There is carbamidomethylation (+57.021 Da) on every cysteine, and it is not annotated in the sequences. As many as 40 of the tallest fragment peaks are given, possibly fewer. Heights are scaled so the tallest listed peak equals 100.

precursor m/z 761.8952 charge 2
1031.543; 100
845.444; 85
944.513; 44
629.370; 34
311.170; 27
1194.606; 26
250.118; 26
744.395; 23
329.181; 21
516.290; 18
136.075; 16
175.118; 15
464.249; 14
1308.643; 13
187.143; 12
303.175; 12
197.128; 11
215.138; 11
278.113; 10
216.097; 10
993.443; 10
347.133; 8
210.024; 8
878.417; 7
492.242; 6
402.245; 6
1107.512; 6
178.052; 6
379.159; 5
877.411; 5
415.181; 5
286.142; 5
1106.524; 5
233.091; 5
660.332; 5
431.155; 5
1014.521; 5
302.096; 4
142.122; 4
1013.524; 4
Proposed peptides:
1. LTNYSVTDLNVQR | high, 99%
Modified residues: none | Elemental formula: C65H107N19O23 | Calculated mass: 1521.7787 Da | Error: -1.9 ppm | Bonds covered: 11 of 12 | Protein: Interferon gamma (IFNG, P01579) | Protein positions: 118-130 | Organism: Homo sapiens | Observed mass: 1521.776 Da
Annotation: 175.118 = y1 +R, 303.175 = y2 +Q, 402.245 = y3 +V, 516.290 = y4 +N, 629.370 = y5 +L, 744.395 = y6 +D, 845.444 = y7 +T, 944.513 = y8 +V, 1031.543 = y9 +S, 1194.606 = y10 +Y, 1308.643 = y11 +N, 215.138 = b2 +LT, 329.181 = b3 +N, 492.242 = b4 +Y, 464.249 = y8-NH3^2, 1013.524 = y9-H2O, 1014.521 = y9-NH3, 197.128 = b2-H2O, 311.170 = b3-H2O, 660.332 = b6-H2O, 187.143 = a2, 216.097 = int(TN), 250.118 = int(NY-CO), 278.113 = int(NY), 379.159 = int(TNY), 136.075 = Imm-Y

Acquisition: The material is from Homo sapiens. Conditions of this sample: material: UPS1 protein standard spike-in; dose: 600 fmol UPS1; method: Q Exactive shotgun LC-MS/MS. Proteins were digested with trypsin. The fragmentation method was HCD.